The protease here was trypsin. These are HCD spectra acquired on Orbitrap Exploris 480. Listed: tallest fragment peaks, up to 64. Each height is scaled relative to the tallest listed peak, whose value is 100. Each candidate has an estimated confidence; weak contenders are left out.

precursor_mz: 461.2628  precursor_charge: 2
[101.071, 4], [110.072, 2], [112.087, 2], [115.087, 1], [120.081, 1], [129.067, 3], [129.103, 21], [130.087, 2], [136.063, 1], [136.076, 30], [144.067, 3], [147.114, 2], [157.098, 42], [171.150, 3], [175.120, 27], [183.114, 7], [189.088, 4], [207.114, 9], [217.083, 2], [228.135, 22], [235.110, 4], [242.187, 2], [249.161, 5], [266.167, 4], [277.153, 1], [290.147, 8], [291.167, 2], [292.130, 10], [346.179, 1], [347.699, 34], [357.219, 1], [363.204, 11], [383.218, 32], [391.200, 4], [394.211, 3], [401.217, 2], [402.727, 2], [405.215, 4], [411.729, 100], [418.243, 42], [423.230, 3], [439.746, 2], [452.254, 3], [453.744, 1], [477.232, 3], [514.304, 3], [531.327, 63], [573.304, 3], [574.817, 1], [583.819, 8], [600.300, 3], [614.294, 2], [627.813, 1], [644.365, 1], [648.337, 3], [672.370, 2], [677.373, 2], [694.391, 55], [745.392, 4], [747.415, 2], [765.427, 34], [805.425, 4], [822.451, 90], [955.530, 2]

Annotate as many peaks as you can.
{"y1 +R": 175.120, "y2 +D": 290.147, "y3 +K": 418.243, "y4 +L": 531.327, "y4²⁺": 266.167, "y5 +Y": 694.391, "y5²⁺": 347.699, "y6 +A": 765.427, "y6²⁺": 383.218, "y7 +G": 822.451, "y7²⁺": 411.729, "b2 +VG": 157.098, "b3 +A": 228.135, "b4 +Y": 391.200, "y3-NH3": 401.217, "y4-NH3": 514.304, "y7-NH3": 805.425, "y7-H2O²⁺": 402.727, "a2": 129.103, "a4": 363.204, "p-H2O²⁺": 452.254, "internal-GA-CO": 101.071, "internal-GA": 129.067, "internal-AY-CO": 207.114, "internal-AY": 235.110, "internal-LK": 242.187, "internal-GAY": 292.130, "internal-GAYL": 405.215, "immonium R-NH3": 112.087, "immonium Y": 136.076}

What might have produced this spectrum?
VGAYLKDR
Assignment confidence: 0.99
Lower-ranked matches: -
Apparently also in the isolation window: DTSLRVPHGESGK (3+), giving y1 147.114, b2 217.083, y3 291.167, y5 477.232, b5 573.304, y6 614.294, b6 672.370